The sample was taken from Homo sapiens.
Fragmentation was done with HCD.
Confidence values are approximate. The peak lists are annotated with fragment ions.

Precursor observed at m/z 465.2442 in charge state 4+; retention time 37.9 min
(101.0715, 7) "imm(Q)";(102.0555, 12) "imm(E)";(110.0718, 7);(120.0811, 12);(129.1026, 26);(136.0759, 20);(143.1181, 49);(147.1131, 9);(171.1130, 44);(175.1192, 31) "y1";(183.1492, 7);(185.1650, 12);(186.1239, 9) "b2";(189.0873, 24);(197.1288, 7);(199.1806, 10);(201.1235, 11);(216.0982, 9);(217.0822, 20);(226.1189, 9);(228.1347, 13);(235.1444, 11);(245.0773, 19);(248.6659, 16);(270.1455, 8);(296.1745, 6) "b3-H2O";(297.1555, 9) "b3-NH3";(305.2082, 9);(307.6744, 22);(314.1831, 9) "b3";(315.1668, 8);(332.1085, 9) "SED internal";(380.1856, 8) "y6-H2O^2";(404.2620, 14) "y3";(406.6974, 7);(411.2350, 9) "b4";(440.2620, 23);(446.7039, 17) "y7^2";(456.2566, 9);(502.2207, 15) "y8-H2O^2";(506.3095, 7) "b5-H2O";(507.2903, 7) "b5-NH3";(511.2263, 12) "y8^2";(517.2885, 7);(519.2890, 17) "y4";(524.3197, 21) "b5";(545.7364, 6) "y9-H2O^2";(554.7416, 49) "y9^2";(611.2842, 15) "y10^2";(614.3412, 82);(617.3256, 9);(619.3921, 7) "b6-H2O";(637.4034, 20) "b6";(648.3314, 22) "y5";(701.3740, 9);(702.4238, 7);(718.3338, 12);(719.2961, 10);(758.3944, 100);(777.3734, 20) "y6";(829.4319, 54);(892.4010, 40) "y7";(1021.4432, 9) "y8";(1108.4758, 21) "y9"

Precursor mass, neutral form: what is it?
1856.948 Da, found by subtracting 1.00728 from the m/z and multiplying the difference by 4.

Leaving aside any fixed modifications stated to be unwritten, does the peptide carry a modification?
No.

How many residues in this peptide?
The peptide has 16 residues.

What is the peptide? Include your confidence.
  GKQPLLLSEDEEDTKR - near certain, 99%